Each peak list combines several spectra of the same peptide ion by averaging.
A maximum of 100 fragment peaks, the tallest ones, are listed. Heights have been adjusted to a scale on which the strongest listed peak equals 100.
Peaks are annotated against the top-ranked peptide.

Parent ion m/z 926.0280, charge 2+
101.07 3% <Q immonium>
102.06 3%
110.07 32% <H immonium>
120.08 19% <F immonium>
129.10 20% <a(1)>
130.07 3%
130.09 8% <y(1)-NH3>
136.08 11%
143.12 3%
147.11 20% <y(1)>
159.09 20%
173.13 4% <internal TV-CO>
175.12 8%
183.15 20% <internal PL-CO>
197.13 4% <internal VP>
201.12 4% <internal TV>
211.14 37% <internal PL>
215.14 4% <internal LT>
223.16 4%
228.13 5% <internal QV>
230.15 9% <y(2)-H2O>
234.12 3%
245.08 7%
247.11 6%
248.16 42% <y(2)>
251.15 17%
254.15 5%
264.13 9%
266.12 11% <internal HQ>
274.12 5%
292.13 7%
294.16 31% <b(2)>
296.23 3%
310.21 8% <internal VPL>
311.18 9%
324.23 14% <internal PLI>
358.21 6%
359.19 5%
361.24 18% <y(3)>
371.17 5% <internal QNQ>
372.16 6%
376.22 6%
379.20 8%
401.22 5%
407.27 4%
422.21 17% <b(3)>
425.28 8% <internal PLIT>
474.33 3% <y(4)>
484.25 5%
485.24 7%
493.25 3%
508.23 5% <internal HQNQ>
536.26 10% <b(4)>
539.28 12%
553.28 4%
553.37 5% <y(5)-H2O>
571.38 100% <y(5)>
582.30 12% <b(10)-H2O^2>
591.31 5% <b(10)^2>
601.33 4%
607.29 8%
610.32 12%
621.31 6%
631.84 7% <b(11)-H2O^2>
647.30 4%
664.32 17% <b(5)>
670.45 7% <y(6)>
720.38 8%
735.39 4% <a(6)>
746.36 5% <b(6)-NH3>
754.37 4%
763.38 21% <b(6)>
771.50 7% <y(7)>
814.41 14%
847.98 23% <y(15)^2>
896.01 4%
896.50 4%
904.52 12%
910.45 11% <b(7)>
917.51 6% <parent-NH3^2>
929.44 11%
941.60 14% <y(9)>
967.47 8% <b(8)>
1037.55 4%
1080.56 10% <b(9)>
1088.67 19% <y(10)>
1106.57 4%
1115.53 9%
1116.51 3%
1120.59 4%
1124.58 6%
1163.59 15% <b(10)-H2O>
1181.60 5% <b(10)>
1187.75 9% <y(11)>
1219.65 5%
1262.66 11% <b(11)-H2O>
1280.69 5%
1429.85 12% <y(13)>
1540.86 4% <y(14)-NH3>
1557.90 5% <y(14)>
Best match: [Carbamyl]-LHQNQVFGLTVPLITK (secure, 99%)
Elemental formula: C85H139N23O23
Calculated monoisotopic mass: 1850.0414 Da
Intensity explained: 68%
Protein match: Tyrosine--tRNA ligase (tyrS, P0AGJ9)
Stretches of unproven order: none

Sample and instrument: Derived from Escherichia coli. For these spectra the fragmentation method was HCD.